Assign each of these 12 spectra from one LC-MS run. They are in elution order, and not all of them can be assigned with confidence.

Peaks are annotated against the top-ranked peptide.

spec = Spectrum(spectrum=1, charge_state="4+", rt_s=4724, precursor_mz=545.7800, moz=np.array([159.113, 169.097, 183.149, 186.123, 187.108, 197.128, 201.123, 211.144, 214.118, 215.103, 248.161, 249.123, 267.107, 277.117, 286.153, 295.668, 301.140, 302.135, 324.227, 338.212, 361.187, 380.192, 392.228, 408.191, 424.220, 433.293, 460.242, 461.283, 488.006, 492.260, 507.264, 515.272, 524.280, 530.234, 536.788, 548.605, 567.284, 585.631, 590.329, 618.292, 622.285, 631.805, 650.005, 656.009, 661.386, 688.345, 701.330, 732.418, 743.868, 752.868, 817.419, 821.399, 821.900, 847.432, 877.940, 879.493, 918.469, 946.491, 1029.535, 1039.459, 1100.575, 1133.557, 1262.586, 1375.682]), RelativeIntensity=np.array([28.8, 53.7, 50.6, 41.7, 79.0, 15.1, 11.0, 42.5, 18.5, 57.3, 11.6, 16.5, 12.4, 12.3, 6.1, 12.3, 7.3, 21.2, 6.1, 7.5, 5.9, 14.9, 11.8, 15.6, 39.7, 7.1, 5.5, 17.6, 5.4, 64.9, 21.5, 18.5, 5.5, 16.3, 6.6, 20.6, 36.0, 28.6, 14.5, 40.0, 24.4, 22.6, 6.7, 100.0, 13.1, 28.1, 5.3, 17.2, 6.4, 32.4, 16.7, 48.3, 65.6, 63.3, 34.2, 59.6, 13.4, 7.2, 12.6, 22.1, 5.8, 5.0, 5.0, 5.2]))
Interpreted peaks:
mz,ion
248.161,y(2) +TK
408.191,y(3) +C[Carbamidomethyl]
507.264,y(4) +V
622.285,y(5) +D
847.432,y(7) +PK
424.220,y(7)++
918.469,y(8) +A
1133.557,y(11) +GGT
567.284,y(11)++
631.805,y(12)++ +E
1375.682,y(13) +L
688.345,y(13)++
752.868,y(14)++ +E
821.399,y(15)++ +H
877.940,y(16)++ +I
585.631,y(16)+++
215.103,b(2) +VD
743.868,y(14)-H2O++
187.108,a(2)
324.227,PII internal
380.192,IHE internal
461.283,PIIH internal
590.329,PIIHE internal
701.330,PKDVC[Carbamidomethyl]T internal
821.900,y(15)++ 13C
Best match: VDPIIHELEGGTAPKDVC[Carbamidomethyl]TK picked at isotope +1
Probability correct: 99%

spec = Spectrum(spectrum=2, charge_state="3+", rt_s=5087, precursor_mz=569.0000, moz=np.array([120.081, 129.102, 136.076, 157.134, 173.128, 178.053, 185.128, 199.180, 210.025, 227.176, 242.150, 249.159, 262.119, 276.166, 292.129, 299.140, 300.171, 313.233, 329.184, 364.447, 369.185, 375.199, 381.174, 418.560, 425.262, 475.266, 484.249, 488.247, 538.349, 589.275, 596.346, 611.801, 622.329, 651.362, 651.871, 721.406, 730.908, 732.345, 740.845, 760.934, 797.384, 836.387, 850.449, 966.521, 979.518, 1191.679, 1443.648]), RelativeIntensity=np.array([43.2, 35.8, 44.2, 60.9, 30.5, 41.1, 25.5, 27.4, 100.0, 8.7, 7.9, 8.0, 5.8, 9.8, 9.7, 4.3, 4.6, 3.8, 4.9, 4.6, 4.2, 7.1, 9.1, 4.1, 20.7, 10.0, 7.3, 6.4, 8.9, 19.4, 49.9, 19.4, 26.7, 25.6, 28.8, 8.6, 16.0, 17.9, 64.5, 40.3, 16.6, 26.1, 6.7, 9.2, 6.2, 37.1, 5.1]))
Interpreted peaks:
mz,ion
425.262,y(3) +HLR
538.349,y(4) +L
966.521,y(8)
1191.679,y(10) +PK
596.346,y(10)++
185.128,b(2) +AI
475.266,y(8)-NH3++
651.362,y(11)-H2O++
651.871,y(11)-NH3++
157.134,a(2)
329.184,SIQ internal
Best match: AISIQPKEDALLHLR picked at isotope +1
Probability correct: 50%
Other possibilities: AISIQ[Deamidated]PKEDALLHLR, 10%

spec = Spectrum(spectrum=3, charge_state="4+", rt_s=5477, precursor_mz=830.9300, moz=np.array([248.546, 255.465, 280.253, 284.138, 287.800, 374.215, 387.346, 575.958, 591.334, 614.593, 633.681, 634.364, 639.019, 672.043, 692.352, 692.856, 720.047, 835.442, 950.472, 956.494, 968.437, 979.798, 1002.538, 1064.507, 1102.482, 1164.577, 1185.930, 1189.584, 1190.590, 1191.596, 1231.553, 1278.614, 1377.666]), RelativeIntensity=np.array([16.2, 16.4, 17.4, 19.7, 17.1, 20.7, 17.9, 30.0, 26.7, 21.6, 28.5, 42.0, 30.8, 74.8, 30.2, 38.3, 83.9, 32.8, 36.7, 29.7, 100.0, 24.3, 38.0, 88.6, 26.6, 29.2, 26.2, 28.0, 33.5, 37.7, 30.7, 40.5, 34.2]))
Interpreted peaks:
mz,ion
374.215,y(4)
634.364,y(6) +FL
835.442,y(8) +SN
950.472,y(9) +D
1064.507,y(10) +N
1278.614,y(12) +DV
1377.666,y(13) +V
Best match: GSPNVFKPRPGHSAKPWVVDVNDSNFLAGAR picked at isotope +1
Probability correct: 40%
Other possibilities: GSPN[Deamidated]VFKPRPGHSAKPWVVDVNDSNFLAGAR, 20%

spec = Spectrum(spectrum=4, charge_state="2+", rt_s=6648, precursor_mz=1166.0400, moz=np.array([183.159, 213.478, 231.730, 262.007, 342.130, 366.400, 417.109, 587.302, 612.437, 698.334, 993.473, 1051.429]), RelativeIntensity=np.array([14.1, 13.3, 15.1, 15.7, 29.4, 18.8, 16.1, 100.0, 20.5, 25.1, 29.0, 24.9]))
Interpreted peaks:
mz,ion
587.302,y(5)
993.473,y(8) +MFQ
698.334,y(6)-NH3
342.130,PDE internal
Best match: YTGWDADKSDVVMFQPDEVK picked at isotope +1
Probability correct: 60%

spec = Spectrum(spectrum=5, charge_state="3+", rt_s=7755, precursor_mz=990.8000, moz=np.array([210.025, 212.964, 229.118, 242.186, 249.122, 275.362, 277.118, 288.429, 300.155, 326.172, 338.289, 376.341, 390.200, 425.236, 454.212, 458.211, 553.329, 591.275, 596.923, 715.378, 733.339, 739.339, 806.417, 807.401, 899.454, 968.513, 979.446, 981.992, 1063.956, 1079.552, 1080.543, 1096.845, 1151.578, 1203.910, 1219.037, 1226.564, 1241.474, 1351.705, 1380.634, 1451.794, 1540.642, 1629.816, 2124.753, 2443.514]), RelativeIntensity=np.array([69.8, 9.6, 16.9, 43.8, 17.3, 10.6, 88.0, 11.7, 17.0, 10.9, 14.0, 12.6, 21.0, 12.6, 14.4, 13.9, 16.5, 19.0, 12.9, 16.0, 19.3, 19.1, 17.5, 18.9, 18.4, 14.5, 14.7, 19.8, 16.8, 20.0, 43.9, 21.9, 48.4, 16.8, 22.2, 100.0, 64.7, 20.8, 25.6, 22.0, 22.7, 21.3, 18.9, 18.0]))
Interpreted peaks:
mz,ion
454.212,y(3) +FC[Carbamidomethyl]K
591.275,y(4) +H
1241.474,y(9)
1540.642,y(12) +EAV
1063.956,y(17)++
1226.564,y(20)++ +PEV
277.118,b(2) +FE
390.200,b(3) +I
715.378,b(12)++
806.417,b(14)-H2O++
249.122,a(2)
300.155,VEA internal
326.172,PEV internal
425.236,PEVV internal
Best match: FEIKPEVVKMEVEAVC[Carbamidomethyl]NNDFHFC[Carbamidomethyl]K picked at isotope +1
Probability correct: 90%

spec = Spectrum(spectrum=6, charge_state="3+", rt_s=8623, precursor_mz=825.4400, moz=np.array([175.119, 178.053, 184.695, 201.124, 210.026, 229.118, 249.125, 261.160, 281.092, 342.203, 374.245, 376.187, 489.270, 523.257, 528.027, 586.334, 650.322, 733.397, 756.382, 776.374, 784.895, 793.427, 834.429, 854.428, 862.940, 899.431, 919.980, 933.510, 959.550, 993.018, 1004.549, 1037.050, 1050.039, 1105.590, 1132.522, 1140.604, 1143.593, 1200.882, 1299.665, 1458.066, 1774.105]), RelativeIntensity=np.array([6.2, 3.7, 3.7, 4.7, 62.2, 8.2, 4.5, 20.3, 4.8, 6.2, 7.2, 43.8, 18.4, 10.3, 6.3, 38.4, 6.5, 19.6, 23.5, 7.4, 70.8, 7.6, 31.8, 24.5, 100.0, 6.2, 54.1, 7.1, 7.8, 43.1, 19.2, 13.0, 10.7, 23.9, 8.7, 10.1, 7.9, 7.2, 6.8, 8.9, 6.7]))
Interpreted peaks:
mz,ion
175.119,y(1) +R
586.334,y(5)
733.397,y(6) +F
933.510,y(8) +SI
1004.549,y(9) +A
1105.590,y(10) +T
1299.665,y(12) +GH
756.382,y(14)++ +PD
784.895,y(15)++ +G
834.429,y(16)++ +V
862.940,y(17)++ +G
376.187,b(3) +FDI
489.270,b(4) +L
993.018,b(19)++
776.374,y(15)-NH3++
854.428,y(17)-NH3++
201.124,SI internal
229.118,DI internal
261.160,LF internal
342.203,DIL internal
374.245,ILF internal
Best match: FDILFLGVGPDGHTASIFPGKER picked at isotope +1
Probability correct: 98%

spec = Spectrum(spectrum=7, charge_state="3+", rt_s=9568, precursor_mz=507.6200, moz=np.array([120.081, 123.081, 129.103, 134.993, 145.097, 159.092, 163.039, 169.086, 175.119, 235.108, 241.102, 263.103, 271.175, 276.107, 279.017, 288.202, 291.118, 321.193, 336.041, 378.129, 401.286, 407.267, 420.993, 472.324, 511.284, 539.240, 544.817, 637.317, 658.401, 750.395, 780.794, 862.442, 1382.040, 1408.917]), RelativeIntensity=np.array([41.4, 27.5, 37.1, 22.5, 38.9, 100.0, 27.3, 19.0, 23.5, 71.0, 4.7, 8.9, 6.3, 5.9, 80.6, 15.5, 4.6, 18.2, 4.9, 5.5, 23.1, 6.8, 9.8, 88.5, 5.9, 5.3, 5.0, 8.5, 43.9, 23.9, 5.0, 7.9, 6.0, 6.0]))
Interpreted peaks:
mz,ion
175.119,y(1) +R
288.202,y(2) +L
401.286,y(3) +L
472.324,y(4) +A
658.401,y(5) +W
862.442,b(7)
271.175,y(2)-NH3
321.193,y(5)-NH3++
511.284,b(5)-H2O
145.097,a(2)
235.108,DF-CO internal
263.103,DF internal
120.081,immonium F
159.092,immonium W
Best match: TALKDFWWALLR picked at isotope +1
Probability correct: 90%

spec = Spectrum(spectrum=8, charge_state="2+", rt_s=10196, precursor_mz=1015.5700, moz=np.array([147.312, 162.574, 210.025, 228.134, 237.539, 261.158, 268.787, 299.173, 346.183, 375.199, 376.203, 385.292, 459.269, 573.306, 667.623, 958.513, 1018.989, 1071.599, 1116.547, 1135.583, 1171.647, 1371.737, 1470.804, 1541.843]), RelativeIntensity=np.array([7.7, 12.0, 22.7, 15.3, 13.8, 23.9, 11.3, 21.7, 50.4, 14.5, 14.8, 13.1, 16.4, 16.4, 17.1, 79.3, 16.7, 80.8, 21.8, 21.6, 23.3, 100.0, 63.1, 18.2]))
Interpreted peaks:
mz,ion
346.183,y(3) +GNR
459.269,y(4) +I
573.306,y(5) +N
958.513,y(9)
1371.737,y(13)
1470.804,y(14) +V
1541.843,y(15) +A
261.158,b(2) +LF
375.199,b(3) +N
1071.599,b(10)
228.134,NL internal
299.173,NLA internal
Best match: LFNLAVSNVISNAINIGNR picked at isotope +1
Probability correct: 99%

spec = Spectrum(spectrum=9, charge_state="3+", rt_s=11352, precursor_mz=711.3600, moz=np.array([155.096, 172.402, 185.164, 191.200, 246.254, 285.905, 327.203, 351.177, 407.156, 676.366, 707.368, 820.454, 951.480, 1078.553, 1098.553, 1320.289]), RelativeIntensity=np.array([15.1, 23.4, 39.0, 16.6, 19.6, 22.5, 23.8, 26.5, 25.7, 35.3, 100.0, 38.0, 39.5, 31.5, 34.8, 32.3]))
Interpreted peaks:
mz,ion
707.368,y(6)
820.454,y(7) +L
951.480,y(8) +M
1098.553,y(9) +F
Best match: MC[Carbamidomethyl]LPMISTVFMLTQTTTR picked at isotope +1
Probability correct: 60%

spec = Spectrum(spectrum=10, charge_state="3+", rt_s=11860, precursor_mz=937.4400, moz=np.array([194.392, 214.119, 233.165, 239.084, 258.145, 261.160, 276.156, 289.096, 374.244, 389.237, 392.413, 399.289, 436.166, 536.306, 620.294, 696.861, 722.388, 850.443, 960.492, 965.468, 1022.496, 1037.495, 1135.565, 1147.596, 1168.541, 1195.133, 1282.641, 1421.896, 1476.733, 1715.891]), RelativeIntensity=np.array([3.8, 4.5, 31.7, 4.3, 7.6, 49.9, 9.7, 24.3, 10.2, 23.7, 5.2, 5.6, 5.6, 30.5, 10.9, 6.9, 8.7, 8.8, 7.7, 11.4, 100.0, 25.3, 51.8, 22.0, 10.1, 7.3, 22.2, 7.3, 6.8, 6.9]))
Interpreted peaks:
mz,ion
276.156,y(2) +EK
389.237,y(3) +L
536.306,y(4) +F
722.388,y(5) +W
850.443,y(6) +Q
965.468,y(7) +D
1022.496,y(8) +G
1135.565,y(9) +L
1282.641,y(10) +F
261.160,b(2) +FL
374.244,b(3) +I
1037.495,b(9)
1168.541,b(10) +M
258.145,y(2)-H2O
696.861,y(11)-H2O++
233.165,a(2)
289.096,C[Carbamidomethyl]Q internal
436.166,C[Carbamidomethyl]QF internal
Best match: FLIYNGDVDMAC[Carbamidomethyl]QFLGDQWFLEK picked at isotope +1
Probability correct: 95%

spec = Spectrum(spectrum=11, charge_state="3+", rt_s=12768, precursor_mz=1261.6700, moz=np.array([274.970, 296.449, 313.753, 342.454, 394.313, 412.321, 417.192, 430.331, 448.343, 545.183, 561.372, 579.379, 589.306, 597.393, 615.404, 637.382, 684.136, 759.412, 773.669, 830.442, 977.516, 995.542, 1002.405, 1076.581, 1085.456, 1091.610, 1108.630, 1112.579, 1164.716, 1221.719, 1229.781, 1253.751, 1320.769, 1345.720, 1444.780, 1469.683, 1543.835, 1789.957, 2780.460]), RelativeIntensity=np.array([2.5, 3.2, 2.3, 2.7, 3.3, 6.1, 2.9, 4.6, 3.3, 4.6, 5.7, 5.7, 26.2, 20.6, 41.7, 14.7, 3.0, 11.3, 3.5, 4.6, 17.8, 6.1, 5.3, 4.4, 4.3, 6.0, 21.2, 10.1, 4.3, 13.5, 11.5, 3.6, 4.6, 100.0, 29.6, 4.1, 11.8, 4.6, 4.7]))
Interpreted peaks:
mz,ion
589.306,y(6)
759.412,y(8) +AV
830.442,y(9) +A
977.516,y(10) +F
1076.581,y(11) +V
1345.720,y(14) +PAT
1444.780,y(15) +V
1543.835,y(16) +V
995.542,b(10)
1108.630,b(11) +I
1221.719,b(12) +I
1320.769,b(13) +V
1091.610,b(11)-NH3
Best match: LLLELGGNNAIIVNEDADLNM[Oxidation]VVPATVFAAVGTAGQR picked at isotope +1
Probability correct: 75%
Other possibilities: LLLELGGNNAIIVN[Deamidated]EDADLNM[Oxidation]VVPATVFAAVGTAGQR, 5%; LLLELGGNNAIIVNEDADLN[Deamidated]M[Oxidation]VVPATVFAAVGTAGQR, 5%

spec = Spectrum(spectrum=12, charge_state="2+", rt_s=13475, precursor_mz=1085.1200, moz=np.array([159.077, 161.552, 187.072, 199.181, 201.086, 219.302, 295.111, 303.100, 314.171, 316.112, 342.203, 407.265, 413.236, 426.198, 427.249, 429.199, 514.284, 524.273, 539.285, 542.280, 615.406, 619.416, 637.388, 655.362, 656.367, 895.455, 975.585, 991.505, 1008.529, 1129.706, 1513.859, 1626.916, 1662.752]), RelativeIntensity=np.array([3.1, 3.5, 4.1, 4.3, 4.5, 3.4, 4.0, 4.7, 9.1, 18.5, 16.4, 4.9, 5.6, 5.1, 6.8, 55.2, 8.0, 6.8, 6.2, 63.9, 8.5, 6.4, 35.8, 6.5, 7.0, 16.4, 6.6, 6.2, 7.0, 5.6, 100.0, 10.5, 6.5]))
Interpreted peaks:
mz,ion
407.265,y(3) +FLK
619.416,y(5) +IV
975.585,y(8) +ENI
1513.859,y(13)
342.203,b(3) +ILD
413.236,b(4) +A
542.280,b(5) +E
655.362,b(6) +I
524.273,b(5)-H2O
199.181,a(2)
514.284,a(5)
159.077,DA-CO internal
187.072,DA internal
201.086,AE internal
314.171,AEI internal
316.112,DAE internal
426.198,PNDV internal
429.199,LDAE internal
656.367,b(6) 13C
Best match: ILDAEIPNDVIENIIVFLK picked at isotope +1
Probability correct: 90%

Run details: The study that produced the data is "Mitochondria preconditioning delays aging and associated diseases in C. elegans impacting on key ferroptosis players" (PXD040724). Biological source: Caenorhabditis elegans. The study asks whether mild iron depletion, through frataxin silencing or the iron chelator bipyridine, protects C. elegans against hypoxia-, age- and proteotoxicity-induced neuromuscular decline, possibly by counteracting ferroptosis. Proteomics of worm lysates was used to examine the mechanism. Experimental condition: material: whole worms; extract: tryptic digest of worm lysate. The digest was prepared with trypsin. Measured on Q Exactive.